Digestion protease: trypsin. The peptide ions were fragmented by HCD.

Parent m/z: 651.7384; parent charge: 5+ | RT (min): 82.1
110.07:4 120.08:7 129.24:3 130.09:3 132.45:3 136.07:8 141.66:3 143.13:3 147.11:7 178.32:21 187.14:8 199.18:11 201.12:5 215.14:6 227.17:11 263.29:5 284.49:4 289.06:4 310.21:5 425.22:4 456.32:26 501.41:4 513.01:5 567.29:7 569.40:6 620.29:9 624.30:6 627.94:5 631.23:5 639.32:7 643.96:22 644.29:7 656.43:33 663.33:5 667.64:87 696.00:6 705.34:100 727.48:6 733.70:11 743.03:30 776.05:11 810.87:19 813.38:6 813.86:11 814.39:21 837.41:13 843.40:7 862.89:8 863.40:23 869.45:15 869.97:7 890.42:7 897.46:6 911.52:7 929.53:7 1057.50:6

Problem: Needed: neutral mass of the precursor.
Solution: Neutral mass = 5 × (m/z − 1.00728) = 3253.656 Da.

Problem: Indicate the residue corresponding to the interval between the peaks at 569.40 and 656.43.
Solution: Here the gap is 87.03, a match for serine (S) with its residue mass of 87.03.

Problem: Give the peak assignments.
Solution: 147.11 = y1; 456.32 = y4; 569.40 = y5; 656.43 = y6; 727.48 = y7; 929.53 = y9; 631.23 = b5; 810.87 = b13++; 620.29 = b15+++; 643.96 = b16+++; 667.64 = b17+++; 1057.50 = b18++; 705.34 = b18+++; 743.03 = b19+++; 776.05 = b20+++; 814.39 = b21+++; 843.40 = b22+++; 130.09 = y1-NH3; 911.52 = y9-H2O; 199.18 = LI-CO internal; 201.12 = SL internal; 227.17 = LI internal; 310.21 = PLV internal; 110.07 = imm(H); 120.08 = imm(F); 136.07 = imm(Y)

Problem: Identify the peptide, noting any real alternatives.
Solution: REDDDYLFRPPTDTHAALIVDSASLPLVK
Match probability: 99%

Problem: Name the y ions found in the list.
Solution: y1, y4, y5, y6, y7 and y9.

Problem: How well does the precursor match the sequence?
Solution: -1.9 ppm, based on a calculated m/z of 651.7397.

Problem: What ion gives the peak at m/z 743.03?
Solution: m/z 743.03 corresponds to b19+++, i.e. the first 19 residues (REDDDYLFRPPTDTHAALI), charge 3+.